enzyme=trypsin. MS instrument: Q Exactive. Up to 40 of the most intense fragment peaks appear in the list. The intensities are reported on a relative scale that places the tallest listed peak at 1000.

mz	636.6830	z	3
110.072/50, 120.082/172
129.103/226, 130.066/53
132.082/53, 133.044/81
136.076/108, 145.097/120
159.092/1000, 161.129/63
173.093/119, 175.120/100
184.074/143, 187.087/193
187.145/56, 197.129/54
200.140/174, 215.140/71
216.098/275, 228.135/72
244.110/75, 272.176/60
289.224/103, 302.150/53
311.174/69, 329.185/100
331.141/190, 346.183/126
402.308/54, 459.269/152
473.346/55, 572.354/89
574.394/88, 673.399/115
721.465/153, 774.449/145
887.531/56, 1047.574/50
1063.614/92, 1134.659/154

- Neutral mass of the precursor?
  1907.027 Da [(m/z − 1.00728) × 3].

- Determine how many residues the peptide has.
  Peptide length = 17 residues.

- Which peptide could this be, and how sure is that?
  1. TAADLLYLC(cam)LTTLLGNR [0.99]

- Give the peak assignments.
  y4 at 459.269, y7 at 774.449, y3 at 346.183, a2 at 145.097, b2 at 173.093, y6 at 673.399, imm(Y) at 136.076, y1 at 175.120, y5 at 572.354, imm(C(cam)) at 133.044, y8 at 887.531, y9 at 1047.574